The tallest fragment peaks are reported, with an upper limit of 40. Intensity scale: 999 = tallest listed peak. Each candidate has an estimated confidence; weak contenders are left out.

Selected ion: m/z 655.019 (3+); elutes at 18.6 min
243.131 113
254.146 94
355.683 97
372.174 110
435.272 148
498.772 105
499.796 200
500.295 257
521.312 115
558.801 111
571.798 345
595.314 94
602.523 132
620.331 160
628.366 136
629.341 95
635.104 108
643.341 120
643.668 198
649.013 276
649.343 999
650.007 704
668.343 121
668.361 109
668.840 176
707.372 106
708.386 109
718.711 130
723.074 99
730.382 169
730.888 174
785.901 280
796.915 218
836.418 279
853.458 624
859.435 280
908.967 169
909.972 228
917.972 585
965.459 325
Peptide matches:
1. KEIEKKLEEEGEQFVK	firm
Chemical formula: C87H143N21O30 | Monoisotopic mass: 1962.0310 Da | Intensity explained: 60% | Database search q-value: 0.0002 | Protein: Sterol carrier protein 2 (Scp2, P32020) | Location: 438-453 | Species: Mus musculus | Observed mass: 1962.035 Da
What each peak is:
ion	m/z
internal EIE	372.174
b7^2	435.272
b8^2	499.796
y4	521.312
b10-NH3^2	620.331
b5	628.366
prec-H2O^3	649.013
prec-NH3^3	649.343
y11^2	668.343
y11^2 13C	668.840
y6	707.372
b13^2	785.901
y13^2	796.915
y7	836.418
y14^2	853.458
b14^2	859.435
b15^2	908.967
y15^2	917.972
y8	965.459

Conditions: The sample was prepared from Mus musculus. The spectra come from peptides that were not subjected to protease digestion. Measured on timsTOF HT.